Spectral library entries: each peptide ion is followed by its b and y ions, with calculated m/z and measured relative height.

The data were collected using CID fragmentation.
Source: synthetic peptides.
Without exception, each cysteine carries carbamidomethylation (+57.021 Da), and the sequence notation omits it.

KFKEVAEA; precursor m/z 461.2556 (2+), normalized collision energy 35
(219.10, 90) <y2>;
(276.17, 100) <b2>;
(290.13, 100) <y3>;
(316.69, 20) <b5^2>;
(323.67, 20) <y6^2>;
(352.21, 60) <b6^2>;
(389.20, 60) <y4>;
(397.21, 20) <y7^2>;
(404.27, 110) <b3>;
(416.73, 999) <b7^2>;
(518.25, 30) <y5>;
(533.31, 60) <b4>;
(632.38, 260) <b5>;
(646.34, 170) <y6>;
(703.41, 400) <b6>;
(793.41, 739) <y7>;
(832.46, 70) <b7>

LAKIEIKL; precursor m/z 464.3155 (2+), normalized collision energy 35
(132.10, 20) <y1>;
(185.13, 140) <b2>;
(260.20, 230) <y2>;
(313.22, 100) <b3>;
(334.72, 20) <b6^2>;
(372.25, 799) <y6^2>;
(373.28, 529) <y3>;
(398.77, 539) <b7^2>;
(407.77, 999) <y7^2>;
(426.31, 250) <b4>;
(502.32, 210) <y4>;
(555.35, 569) <b5>;
(615.41, 490) <y5>;
(668.43, 869) <b6>;
(743.50, 370) <y6>;
(796.53, 240) <b7>;
(814.54, 170) <y7>

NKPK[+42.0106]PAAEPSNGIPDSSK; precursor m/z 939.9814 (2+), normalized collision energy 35
(321.18, 90) <y3>;
(340.20, 10) <b3>;
(436.20, 30) <y4>;
(510.30, 150) <b4>;
(531.78, 10) <b10^2>;
(533.26, 579) <y5>;
(565.77, 10) <y11^2>;
(588.80, 20) <b11^2>;
(607.36, 20) <b5>;
(617.31, 20) <b12^2>;
(636.81, 100) <y13^2>;
(646.34, 10) <y6>;
(678.39, 40) <b6>;
(685.33, 90) <y14^2>;
(703.36, 70) <y7>;
(722.38, 30) <b14^2>;
(749.43, 60) <b7>;
(770.39, 10) <y15^2>;
(817.41, 60) <y8>;
(818.91, 549) <y16^2>;
(823.41, 20) <b16^2>;
(866.93, 10) <b17^2>;
(878.47, 290) <b8>;
(882.96, 50) <y17^2>;
(904.44, 80) <y9>;
(1001.49, 390) <y10>;
(1130.53, 60) <y11>;
(1176.60, 60) <b11>;
(1201.57, 100) <y12>;
(1233.62, 10) <b12>;
(1272.61, 60) <y13>;
(1346.71, 669) <b13>;
(1369.66, 999) <y14>;
(1539.76, 40) <y15>;
(1558.79, 120) <b15>;
(1636.82, 220) <y16>